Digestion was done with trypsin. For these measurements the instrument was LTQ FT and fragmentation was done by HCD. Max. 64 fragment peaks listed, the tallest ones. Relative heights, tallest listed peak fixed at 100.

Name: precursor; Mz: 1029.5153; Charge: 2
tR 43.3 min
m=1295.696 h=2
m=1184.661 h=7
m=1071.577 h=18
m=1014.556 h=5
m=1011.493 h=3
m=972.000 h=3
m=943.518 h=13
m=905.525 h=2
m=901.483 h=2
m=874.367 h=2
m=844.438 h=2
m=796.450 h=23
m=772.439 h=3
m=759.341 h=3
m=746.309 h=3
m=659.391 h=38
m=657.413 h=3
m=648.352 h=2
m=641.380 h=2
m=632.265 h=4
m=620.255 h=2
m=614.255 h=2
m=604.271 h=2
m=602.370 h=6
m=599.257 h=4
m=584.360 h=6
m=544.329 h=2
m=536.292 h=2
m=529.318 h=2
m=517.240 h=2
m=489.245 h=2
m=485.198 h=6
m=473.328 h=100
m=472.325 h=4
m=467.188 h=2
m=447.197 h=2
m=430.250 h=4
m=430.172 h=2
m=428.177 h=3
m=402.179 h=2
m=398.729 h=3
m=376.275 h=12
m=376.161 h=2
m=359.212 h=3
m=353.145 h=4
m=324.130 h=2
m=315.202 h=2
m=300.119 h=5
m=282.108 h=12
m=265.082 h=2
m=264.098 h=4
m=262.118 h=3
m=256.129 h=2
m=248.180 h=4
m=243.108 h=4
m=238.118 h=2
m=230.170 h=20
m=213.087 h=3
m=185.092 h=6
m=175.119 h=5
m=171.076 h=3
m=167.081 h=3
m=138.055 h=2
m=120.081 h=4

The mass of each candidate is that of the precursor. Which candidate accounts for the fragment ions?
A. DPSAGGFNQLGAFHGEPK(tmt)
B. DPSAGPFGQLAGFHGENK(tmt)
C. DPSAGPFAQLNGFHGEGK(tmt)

A - DPSAGGFNQLGAFHGEPK(tmt).

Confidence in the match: 0.99
Fragment matches:
  376.275 y1
  473.328 y2
  602.370 y3
  659.391 y4
  796.450 y5
  943.518 y6
  1014.556 y7
  1071.577 y8
  1184.661 y9
  844.438 y14^2
  972.000 y17^2
  213.087 b2
  300.119 b3
  428.177 b5
  485.198 b6
  632.265 b7
  746.309 b8
  874.367 b9
  584.360 y3-H2O
  641.380 y4-H2O
  1295.696 y10-NH3
  648.352 y10-NH3^2
  282.108 b3-H2O
  353.145 b4-H2O
  467.188 b6-H2O
  614.255 b7-H2O
  185.092 a2
  604.271 a7
  238.118 int. PSA-H2O
  243.108 int. NQ
  256.129 int. PSA
  262.118 int. FN
  324.130 int. HGE
  376.161 int. GGFN
  447.197 int. GFNQ
  517.240 int. PSAGGF
  120.081 F immonium
  230.170 whole tag